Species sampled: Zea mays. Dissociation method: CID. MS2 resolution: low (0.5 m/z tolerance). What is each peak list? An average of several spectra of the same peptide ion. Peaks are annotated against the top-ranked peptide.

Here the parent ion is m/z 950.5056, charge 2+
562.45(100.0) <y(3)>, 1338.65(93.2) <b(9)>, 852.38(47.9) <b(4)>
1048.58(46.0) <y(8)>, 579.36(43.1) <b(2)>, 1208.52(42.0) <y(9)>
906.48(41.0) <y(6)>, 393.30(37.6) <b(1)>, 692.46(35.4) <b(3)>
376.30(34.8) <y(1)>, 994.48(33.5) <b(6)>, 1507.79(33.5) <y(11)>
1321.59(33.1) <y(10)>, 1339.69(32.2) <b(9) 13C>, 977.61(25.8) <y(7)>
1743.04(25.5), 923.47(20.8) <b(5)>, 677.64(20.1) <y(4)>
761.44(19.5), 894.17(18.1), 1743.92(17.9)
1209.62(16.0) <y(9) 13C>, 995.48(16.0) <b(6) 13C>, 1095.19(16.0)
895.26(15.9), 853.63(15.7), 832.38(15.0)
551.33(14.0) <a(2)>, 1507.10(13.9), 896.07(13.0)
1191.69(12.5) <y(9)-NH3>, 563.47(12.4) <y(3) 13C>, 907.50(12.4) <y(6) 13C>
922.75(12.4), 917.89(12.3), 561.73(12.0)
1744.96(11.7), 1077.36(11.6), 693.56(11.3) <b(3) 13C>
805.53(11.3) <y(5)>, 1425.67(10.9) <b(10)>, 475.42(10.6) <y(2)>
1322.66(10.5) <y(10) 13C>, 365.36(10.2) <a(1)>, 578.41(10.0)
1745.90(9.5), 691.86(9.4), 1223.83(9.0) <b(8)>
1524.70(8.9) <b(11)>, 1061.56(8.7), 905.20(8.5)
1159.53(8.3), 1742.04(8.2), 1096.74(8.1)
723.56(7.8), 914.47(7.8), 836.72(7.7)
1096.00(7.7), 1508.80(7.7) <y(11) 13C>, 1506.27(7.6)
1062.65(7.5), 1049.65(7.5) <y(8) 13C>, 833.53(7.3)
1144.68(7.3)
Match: (tmt)-YWLC(cam)AATQDSVK(tmt)
P(correct): 0.99
Modified residues: a TMT 6/10/11-plex tag on the N-terminus, carbamidomethylation on C4 and a TMT 6/10/11-plex tag on K12; Chemical formula: C80[13C]8H136N18[15N]2O24S; Monoisotopic mass: 1898.9966 Da; Bonds covered: 11 of 11; Residues whose order the peaks leave open: none